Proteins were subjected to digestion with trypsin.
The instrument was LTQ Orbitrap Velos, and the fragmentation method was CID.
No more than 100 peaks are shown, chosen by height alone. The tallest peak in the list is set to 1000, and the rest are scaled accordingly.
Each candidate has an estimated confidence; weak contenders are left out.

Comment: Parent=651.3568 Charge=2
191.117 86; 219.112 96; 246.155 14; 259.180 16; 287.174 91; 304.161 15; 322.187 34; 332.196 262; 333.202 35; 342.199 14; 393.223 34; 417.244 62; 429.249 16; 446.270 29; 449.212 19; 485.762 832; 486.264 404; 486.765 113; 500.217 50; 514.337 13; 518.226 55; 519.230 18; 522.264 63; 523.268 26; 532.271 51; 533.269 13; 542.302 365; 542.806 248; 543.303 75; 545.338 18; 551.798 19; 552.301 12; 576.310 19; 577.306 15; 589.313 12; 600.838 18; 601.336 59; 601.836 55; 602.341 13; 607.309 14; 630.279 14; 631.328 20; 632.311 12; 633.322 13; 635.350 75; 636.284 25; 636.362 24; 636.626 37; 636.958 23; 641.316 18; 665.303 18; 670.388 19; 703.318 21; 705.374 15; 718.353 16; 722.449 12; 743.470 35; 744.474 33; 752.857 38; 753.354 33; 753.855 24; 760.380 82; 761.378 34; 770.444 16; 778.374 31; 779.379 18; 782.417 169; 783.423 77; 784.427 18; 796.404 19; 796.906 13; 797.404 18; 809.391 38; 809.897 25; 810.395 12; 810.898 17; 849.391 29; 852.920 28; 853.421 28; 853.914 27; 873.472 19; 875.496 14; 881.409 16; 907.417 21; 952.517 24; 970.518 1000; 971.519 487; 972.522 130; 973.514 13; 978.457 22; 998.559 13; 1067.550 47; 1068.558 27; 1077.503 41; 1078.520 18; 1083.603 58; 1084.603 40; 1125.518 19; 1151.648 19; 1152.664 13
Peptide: AFLPILDN[+0.9840]LER (confidence 99%)
Mods: deamidation on N8; Chemical formula: C60H96N14O18; Calculated mass: 1300.7027 Da; Mass error: -2.8 ppm; Intensity explained: 69%; Precursor neutral mass: 1300.699 Da
Ion assignments: 304.161 [y2]; 417.244 [y3]; 532.271 [y4]; 760.380 [y6]; 873.472 [y7]; 970.518 [y8]; 485.762 [y8++]; 1083.603 [y9]; 542.302 [y9++]; 219.112 [b2]; 332.196 [b3]; 429.249 [b4]; 770.444 [b7]; 998.559 [b9]; 952.517 [y8-H2O]; 191.117 [a2]; 342.199 [internal ILD]; 333.202 [b3 isotope]; 486.264 [y8++ isotope]; 486.765 [y8++ 2nd isotope]; 533.269 [y4 isotope]; 542.806 [y9++ isotope]; 543.303 [y9++ 2nd isotope]; 761.378 [y6 isotope]; 971.519 [y8 isotope]; 972.522 [y8 2nd isotope]; 1084.603 [y9 isotope]